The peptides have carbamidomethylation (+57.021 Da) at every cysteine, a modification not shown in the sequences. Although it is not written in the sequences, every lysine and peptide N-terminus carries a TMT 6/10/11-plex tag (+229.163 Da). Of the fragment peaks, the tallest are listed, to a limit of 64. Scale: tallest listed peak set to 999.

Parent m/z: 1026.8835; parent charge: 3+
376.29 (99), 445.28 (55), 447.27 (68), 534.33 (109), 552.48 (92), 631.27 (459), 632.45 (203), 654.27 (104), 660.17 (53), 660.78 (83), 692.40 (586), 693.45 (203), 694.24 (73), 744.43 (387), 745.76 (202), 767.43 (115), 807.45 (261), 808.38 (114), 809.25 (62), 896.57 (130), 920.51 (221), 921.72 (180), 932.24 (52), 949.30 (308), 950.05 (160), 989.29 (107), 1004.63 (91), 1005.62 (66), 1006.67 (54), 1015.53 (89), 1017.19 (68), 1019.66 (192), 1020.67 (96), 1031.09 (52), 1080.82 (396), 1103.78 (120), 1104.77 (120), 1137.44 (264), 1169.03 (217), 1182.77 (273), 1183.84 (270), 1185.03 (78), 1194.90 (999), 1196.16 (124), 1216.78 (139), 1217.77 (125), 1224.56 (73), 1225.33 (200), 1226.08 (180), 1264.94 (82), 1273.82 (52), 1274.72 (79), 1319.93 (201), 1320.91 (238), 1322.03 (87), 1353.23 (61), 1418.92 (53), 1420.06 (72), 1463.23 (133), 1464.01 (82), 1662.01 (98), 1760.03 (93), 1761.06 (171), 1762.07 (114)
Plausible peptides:
#1 TGGADIPYVLGGCGLVHYVIDGTSAK (0.99)
Mods: only the fixed ones; Formula: C132[13C]8H222N32[15N]2O41S; Theoretical neutral mass: 3077.6262 Da; Precursor mass error: +0.8 ppm; Bond coverage: 17 of 25; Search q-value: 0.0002; Protein match: Nudix hydrolase domain-containing protein (PAPYR_6204, A0ABQ8UFN4); Position in protein: 83-108; Organism: Paratrimastix pyriformis; Observed mass: 3077.629 Da; Order not fixed by the main ion series: T1-G3, A4-D5, P7-Y8, G11-C13, G14-L15, G22-T23
Peaks accounted for: 376.29 (y1), 445.28 (b3), 447.27 (y2), 534.33 (y3), 552.48 (b9++), 631.27 (b5), 632.45 (b5 M+1), 692.40 (y5), 693.45 (y5 M+1), 744.43 (b6), 745.76 (b13++), 807.45 (y6), 808.38 (y6 M+1), 920.51 (y7), 932.24 (y16++), 949.30 (b17++), 1004.63 (b8), 1005.62 (b8 M+1), 1019.66 (y8), 1020.67 (y8 M+1), 1182.77 (y9), 1216.78 (b10), 1217.77 (b10 M+1), 1224.56 (y21++), 1418.92 (y11), 1760.03 (b16)

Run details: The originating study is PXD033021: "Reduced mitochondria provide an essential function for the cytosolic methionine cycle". Sample species: Paratrimastix pyriformis. The sample: material: cells; tmt channels: differential centrifugation subcellular fractions (LOPIT). The peptides come from proteins digested with trypsin. Spectra from Orbitrap Fusion, fragmentation method CID. Fragment tolerance: 0.5 m/z.